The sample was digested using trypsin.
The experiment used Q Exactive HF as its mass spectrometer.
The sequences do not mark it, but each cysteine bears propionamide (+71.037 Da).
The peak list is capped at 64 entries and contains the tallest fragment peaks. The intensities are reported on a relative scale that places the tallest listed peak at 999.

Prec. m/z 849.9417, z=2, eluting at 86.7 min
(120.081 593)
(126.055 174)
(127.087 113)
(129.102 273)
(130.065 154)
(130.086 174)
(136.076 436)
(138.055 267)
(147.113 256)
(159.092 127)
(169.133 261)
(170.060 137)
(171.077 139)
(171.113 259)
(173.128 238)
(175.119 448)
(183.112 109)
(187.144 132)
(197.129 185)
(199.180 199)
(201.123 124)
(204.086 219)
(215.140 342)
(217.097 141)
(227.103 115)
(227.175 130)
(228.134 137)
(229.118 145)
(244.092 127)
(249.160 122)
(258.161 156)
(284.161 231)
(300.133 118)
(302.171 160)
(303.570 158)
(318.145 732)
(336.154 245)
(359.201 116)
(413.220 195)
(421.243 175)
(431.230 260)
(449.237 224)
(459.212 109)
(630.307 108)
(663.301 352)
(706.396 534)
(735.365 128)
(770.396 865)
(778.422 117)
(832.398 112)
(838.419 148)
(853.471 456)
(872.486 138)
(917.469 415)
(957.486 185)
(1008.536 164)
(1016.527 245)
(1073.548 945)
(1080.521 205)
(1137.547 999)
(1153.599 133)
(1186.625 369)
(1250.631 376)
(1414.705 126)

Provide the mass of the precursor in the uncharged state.
In daltons, 1697.869, from (m/z − 1.00728) × 2.

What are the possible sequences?
FSTLLGYFPTIM[Oxidation]HR
Confidence: 90%
Other contenders: n/a

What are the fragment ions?
* 175.119 = y1
* 459.212 = y3
* 770.396 = y6
* 917.469 = y7
* 1080.521 = y8
* 1137.547 = y9
* 1250.631 = y10
* 336.154 = b3
* 449.237 = b4
* 706.396 = y6-CH4SO
* 853.471 = y7-CH4SO
* 1016.527 = y8-CH4SO
* 1073.548 = y9-CH4SO
* 217.097 = b2-H2O
* 318.145 = b3-H2O
* 431.230 = b4-H2O
* 421.243 = a4
* 284.161 = internal STL-H2O
* 302.171 = internal STL
* 120.081 = immonium F
* 136.076 = immonium Y

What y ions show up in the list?
y1, y3, y6, y7, y8, y9 and y10.

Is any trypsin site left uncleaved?
No, none.